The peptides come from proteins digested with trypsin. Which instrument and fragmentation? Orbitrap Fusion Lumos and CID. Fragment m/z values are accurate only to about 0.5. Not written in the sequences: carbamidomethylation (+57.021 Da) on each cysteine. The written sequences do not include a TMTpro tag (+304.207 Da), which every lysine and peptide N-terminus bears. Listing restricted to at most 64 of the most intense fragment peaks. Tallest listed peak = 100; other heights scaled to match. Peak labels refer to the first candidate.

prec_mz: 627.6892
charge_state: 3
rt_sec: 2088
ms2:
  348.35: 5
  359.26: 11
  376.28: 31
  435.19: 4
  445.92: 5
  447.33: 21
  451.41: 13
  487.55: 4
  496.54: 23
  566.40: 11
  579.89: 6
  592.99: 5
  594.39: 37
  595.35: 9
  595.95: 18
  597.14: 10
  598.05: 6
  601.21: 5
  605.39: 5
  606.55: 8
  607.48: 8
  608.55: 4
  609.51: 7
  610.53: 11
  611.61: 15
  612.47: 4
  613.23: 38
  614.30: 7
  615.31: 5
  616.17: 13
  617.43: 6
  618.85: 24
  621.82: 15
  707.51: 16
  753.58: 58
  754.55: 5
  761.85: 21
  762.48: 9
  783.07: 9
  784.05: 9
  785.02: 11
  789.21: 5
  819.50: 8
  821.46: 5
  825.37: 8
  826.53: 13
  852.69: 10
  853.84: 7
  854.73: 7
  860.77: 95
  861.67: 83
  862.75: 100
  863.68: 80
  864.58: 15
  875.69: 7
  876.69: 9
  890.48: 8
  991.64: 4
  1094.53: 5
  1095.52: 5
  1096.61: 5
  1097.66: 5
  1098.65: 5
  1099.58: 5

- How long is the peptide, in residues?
  11 residues in total.

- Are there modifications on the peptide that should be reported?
  No, none.

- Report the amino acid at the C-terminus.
  Arginine, symbol R.

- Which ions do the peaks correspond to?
  359.26 [y3], 753.58 [y10(2+)], 376.28 [b1], 761.85 [b8(2+)], 348.35 [a1], 605.39 [a3], 496.54 [y6(2+) or b6(2+)], 890.48 [b5 or y5], 621.82 [parent-H2O(3+)]

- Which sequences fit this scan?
  #1 APCQETVKPSR (highly likely, 95%)

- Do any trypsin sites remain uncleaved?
  Missed sites: 0.